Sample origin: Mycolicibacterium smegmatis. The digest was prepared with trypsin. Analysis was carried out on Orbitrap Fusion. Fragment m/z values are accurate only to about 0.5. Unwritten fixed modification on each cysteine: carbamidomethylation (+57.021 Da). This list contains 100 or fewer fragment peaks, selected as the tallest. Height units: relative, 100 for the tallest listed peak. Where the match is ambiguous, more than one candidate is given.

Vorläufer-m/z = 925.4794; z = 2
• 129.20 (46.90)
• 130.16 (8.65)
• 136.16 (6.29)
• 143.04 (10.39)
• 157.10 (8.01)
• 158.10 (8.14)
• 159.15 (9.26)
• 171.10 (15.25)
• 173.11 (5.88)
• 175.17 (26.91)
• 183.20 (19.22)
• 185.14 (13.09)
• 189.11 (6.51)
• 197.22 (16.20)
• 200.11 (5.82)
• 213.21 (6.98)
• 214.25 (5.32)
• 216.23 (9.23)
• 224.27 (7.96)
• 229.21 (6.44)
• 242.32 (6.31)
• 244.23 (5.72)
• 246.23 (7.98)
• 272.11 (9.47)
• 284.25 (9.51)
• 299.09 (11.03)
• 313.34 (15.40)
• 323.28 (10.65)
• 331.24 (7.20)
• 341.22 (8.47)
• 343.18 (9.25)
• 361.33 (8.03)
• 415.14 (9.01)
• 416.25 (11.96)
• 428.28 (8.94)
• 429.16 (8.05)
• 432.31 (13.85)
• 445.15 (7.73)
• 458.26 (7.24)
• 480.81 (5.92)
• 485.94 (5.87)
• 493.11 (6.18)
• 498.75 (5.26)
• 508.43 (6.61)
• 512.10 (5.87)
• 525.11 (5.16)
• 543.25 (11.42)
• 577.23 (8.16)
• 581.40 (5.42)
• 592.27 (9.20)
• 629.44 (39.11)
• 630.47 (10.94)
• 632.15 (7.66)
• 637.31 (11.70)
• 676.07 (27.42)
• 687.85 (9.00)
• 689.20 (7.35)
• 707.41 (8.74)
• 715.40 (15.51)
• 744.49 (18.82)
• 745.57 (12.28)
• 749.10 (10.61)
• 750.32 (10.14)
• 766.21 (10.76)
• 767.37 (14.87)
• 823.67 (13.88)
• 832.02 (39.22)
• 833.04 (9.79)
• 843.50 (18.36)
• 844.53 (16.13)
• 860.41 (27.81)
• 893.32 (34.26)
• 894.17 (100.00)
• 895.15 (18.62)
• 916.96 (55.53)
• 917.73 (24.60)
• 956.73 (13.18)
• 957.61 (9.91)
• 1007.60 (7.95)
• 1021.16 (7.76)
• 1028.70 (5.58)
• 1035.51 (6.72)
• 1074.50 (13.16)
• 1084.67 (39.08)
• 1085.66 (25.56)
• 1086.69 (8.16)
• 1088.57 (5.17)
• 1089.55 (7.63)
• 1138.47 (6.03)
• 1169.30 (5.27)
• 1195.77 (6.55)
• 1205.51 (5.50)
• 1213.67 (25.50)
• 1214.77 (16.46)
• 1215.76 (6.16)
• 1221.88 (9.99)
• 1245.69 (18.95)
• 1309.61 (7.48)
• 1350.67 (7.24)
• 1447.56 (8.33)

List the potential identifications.
AVQSNHEGALVDAIQAAR, almost certain, 99%

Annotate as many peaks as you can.
157.10 → y1-H2O
158.10 → y1-NH3
171.10 → b2
175.17 → y1
229.21 → y2-NH3
246.23 → y2
428.28 → y4-NH3
445.15 → y4
629.44 → y6
630.47 → y6 M+1
637.31 → b6
676.07 → y13^2+
744.49 → y7
843.50 → y8
916.96 → prec-H2O^2+
956.73 → y9
957.61 → y9 M+1
1007.60 → b10
1084.67 → y11
1085.66 → y11 M+1
1088.57 → b11-H2O
1089.55 → b11-NH3
1195.77 → y12-H2O
1213.67 → y12
1214.77 → y12 M+1
1350.67 → y13

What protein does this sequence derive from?
3-dehydroquinate dehydratase (aroQ, A0QTQ0), residues 50 to 67.

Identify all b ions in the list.
b2, b6 and b10.

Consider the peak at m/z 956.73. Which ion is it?
Ion y9 is the peak at m/z 956.73: the last 9 residues (LVDAIQAAR), charge 1+.